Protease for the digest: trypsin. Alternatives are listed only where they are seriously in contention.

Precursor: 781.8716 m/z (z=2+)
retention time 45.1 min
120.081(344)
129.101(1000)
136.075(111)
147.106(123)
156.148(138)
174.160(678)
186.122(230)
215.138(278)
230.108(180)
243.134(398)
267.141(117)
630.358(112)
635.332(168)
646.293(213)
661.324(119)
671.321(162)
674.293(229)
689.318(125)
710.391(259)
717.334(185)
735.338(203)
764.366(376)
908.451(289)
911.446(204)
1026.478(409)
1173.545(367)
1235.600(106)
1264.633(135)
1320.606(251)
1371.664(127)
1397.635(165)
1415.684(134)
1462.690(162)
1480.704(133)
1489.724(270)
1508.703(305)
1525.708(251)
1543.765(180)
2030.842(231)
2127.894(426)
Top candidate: IEFFDFESDTGKK (near certain)
Modified residues: none
Molecular formula: C72H103N15O24
Theoretical neutral mass: 1561.7300 Da
Precursor error: -0.9 ppm
Neutral mass: 1561.729 Da
Order not shown by the fragments: I1-E2, S8-K13
Interpreted peaks: immonium F 120.081 | y1-H2O 129.101 | a2 215.138 | b2 243.134 | y6 635.332 | y7 764.366 | y8 911.446 | y9 1026.478 | y10 1173.545 | y11 1320.606